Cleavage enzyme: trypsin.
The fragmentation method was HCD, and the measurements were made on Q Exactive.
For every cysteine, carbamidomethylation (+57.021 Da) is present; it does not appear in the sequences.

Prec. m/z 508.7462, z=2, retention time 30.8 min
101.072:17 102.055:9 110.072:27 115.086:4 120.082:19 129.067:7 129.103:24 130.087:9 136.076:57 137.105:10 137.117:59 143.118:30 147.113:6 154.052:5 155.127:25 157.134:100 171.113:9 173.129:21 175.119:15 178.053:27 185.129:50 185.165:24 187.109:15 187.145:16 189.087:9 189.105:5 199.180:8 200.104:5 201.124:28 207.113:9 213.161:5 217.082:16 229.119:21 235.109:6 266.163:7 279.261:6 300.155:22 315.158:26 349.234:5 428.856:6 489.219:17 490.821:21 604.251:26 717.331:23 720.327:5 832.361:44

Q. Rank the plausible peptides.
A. ALDLDSSCK(+8.01) - 0.99

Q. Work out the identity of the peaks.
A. 157.134 (a2) | 137.117 (y1-H2O) | 185.129 (b2) | 832.361 (y7) | 604.251 (y5) | 315.158 (y2) | 155.127 (y1) | 717.331 (y6) | 300.155 (b3) | 489.219 (y4)

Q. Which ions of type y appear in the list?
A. y1, y2, y4, y5, y6 and y7.